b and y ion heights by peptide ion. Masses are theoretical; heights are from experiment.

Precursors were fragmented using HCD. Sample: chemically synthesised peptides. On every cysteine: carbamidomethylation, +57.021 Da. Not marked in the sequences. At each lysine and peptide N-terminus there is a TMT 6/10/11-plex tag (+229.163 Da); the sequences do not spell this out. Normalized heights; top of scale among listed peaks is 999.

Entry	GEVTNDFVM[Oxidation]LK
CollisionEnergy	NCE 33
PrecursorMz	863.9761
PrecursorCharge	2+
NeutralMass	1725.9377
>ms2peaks
287.192 / 110 [b1]; 376.276 / 599 [y1]; 416.234 / 539 [b2]; 489.360 / 290 [y2]; 515.303 / 350 [b3];
616.350 / 220 [b4]; 636.395 / 160 [y3]; 730.393 / 150 [b5]; 735.464 / 70 [y4]; 845.420 / 999 [b6];
882.532 / 190 [y5]; 992.489 / 300 [b7]; 997.559 / 30 [y6]; 1091.557 / 330 [b8]; 1111.602 / 50 [y7];
1212.650 / 80 [y8]; 1238.592 / 60 [b9]; 1351.677 / 40 [b10]
END

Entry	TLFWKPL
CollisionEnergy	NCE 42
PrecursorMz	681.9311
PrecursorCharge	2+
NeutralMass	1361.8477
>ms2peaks
229.155 / 140 [y2]; 331.218 / 729 [b1]; 444.302 / 729 [b2]; 567.857 / 400 [b5++]; 586.413 / 220 [y3];
591.370 / 999 [b3]; 616.384 / 30 [b6++]; 772.492 / 150 [y4]; 777.450 / 350 [b4]; 919.560 / 110 [y5];
1032.644 / 50 [y6]
END

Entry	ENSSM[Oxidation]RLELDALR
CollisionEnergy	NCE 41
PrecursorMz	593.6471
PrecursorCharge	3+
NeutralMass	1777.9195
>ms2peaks
175.119 / 999 [y1]; 288.203 / 65 [y2]; 359.240 / 977 [y3]; 473.256 / 217 [b2]; 474.267 / 195 [y4];
493.293 / 109 [y8++]; 560.288 / 174 [b3]; 587.351 / 326 [y5]; 596.795 / 22 [b8++]; 610.327 / 22 [y10++];
647.320 / 261 [b4]; 710.864 / 217 [y12++]; 716.394 / 326 [y6]; 746.369 / 22 [b11++]; 829.478 / 369 [y7]
END